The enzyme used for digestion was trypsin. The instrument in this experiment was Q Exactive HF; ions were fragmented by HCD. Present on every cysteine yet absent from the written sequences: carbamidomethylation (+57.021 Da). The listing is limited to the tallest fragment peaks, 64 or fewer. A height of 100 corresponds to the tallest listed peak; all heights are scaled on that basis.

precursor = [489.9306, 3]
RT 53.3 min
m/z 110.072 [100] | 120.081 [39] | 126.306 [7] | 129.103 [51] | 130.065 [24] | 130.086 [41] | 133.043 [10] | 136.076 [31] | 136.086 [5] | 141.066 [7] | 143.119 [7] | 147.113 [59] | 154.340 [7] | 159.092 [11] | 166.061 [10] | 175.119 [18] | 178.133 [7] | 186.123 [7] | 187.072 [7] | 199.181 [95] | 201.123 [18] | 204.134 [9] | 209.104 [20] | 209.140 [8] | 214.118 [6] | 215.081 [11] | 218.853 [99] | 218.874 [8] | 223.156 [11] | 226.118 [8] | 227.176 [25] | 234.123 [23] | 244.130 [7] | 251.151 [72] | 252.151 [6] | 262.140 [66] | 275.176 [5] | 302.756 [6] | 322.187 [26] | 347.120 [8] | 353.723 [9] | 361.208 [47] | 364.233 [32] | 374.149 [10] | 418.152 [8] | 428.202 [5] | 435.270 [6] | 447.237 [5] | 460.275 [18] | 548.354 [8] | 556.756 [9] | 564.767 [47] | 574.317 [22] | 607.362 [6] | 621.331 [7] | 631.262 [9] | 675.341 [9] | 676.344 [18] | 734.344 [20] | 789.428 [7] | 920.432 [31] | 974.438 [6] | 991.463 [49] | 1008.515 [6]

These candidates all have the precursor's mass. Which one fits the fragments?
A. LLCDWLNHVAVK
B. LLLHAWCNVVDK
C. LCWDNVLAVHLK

LLLHAWCNVVDK, choice B.

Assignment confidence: 99%
Fragment assignments:
| m/z | ion |
|---|---|
| 110.072 | immonium H |
| 129.103 | y1-H2O |
| 130.086 | y1-NH3 |
| 133.043 | immonium C(cam) |
| 147.113 | y1 |
| 159.092 | immonium W |
| 186.123 | int(NV-CO) |
| 199.181 | a2 |
| 209.104 | int(HA) |
| 214.118 | int(NV) |
| 223.156 | int(LH-CO) |
| 227.176 | b2 |
| 244.130 | y2-H2O |
| 251.151 | int(LH) |
| 262.140 | y2 |
| 322.187 | int(LHA) |
| 347.120 | int(WC) |
| 361.208 | y3 |
| 364.233 | int(LLH) |
| 374.149 | int(CNV) |
| 418.152 | int(AWC) |
| 435.270 | int(LLHA) |
| 460.275 | y4 |
| 548.354 | b5 |
| 564.767 | y9²⁺ |
| 574.317 | y5 |
| 734.344 | y6 |
| 920.432 | y7 |
| 974.438 | y8-NH3 |
| 991.463 | y8 |
| 1008.515 | b8 |